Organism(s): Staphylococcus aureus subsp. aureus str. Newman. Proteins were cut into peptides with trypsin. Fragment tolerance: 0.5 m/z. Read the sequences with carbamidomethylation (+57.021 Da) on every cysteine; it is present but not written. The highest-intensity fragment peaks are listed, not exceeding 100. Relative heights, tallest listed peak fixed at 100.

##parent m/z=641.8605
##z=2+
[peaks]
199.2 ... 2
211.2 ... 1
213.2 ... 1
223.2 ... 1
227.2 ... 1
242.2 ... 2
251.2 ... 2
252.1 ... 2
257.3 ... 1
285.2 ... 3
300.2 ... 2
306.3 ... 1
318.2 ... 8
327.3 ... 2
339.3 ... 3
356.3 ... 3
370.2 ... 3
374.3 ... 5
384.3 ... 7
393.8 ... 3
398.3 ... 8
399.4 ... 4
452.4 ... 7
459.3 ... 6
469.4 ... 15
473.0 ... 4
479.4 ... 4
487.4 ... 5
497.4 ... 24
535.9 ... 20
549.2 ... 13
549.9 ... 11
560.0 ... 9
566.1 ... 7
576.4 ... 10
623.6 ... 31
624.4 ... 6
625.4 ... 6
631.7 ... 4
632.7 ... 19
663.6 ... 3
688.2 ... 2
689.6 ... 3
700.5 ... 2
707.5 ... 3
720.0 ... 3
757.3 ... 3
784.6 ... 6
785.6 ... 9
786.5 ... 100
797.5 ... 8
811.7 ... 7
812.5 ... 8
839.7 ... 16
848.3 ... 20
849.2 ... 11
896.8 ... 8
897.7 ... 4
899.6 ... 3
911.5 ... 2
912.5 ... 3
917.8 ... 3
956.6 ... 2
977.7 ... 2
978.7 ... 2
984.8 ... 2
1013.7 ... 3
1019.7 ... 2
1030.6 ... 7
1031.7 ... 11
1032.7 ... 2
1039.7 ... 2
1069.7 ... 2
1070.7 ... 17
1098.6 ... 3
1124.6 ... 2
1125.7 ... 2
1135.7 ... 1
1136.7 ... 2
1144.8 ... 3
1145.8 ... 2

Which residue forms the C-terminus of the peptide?
Arginine [R].

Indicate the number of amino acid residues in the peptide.
14 residues in total.

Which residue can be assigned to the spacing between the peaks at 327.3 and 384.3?
Measured gap 57.0 versus residue mass 57.0: a match to glycine (G).

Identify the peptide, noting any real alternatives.
IVGGGLPIGGYGGR[Label:13C(6)15N(4)] (99%)

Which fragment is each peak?
327.3 = b4; 356.3 = a5; 384.3 = b5; 393.8 = y8(2+); 469.4 = a6; 497.4 = b6; 535.9 = y12(2+); 576.4 = y6; 707.5 = b8; 786.5 = y8; 899.6 = y9; 984.8 = b11; 1070.7 = y12; 1098.6 = b13

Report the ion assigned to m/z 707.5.
The m/z 707.5 peak is b8, meaning the first 8 residues (IVGGGLPI), charge 1+.

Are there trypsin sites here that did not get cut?
No.

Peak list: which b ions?
b4, b5, b6, b8, b11 and b13.